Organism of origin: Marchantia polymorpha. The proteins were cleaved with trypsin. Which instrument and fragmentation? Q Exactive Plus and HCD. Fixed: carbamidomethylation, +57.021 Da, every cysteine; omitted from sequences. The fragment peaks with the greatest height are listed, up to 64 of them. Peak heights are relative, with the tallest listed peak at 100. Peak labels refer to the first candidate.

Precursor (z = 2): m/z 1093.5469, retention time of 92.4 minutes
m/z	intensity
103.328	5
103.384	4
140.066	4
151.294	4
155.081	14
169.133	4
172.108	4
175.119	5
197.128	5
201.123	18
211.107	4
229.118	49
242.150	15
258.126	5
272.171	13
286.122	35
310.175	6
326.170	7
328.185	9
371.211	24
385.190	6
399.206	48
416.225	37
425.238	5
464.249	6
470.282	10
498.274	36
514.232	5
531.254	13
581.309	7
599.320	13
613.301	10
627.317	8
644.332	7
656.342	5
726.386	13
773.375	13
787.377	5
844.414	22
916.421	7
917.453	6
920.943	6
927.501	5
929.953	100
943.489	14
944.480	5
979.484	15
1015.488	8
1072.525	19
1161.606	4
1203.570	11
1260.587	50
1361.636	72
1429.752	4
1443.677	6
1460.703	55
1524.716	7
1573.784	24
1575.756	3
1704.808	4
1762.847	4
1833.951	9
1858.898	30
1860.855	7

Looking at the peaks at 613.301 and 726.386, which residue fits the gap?
It works out to 113.085, which fits leucine or isoleucine (L/I) (residue mass 113.084).

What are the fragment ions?
175.119 is y1 +R | 272.171 is y2 +P | 416.225 is y4 +GS | 531.254 is y5 +D | 644.332 is y6 +I | 773.375 is y7 +E | 844.414 is y8 +A | 943.489 is y9 +V | 1072.525 is y10 +E | 1203.570 is y11 +M | 1260.587 is y12 +G | 1361.636 is y13 +T | 1460.703 is y14 +V | 1573.784 is y15 +I | 1858.898 is y18 +PGM | 929.953 is y18 2+ | 979.484 is y19 2+ +V | 229.118 is b2 +EV | 328.185 is b3 +V | 425.238 is b4 +P | 613.301 is b6 +GM | 726.386 is b7 +I | 1443.677 is y14-NH3 | 920.943 is y18-H2O 2+ | 211.107 is b2-H2O | 310.175 is b3-H2O | 464.249 is b5-H2O | 201.123 is a2 | 155.081 is int(PG) | 169.133 is int(VP-CO) | 197.128 is int(VP) | 286.122 is int(PGM) | 385.190 is int(VPGM) | 399.206 is int(PGMI) | 498.274 is int(PGMIV) | 599.320 is int(PGMIVT)

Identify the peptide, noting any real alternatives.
{"EVVPGMIVTGMEVAEIDGSPR": 0.99}

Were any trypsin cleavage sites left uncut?
Zero missed sites.

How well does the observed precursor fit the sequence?
From the calculated m/z, 1093.5452, an error of +1.5 ppm follows.

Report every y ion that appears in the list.
y1, y2, y4, y5, y6, y7, y8, y9, y10, y11, y12, y13, y14, y15, y18 and y19.

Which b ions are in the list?
b2, b3, b4, b6 and b7.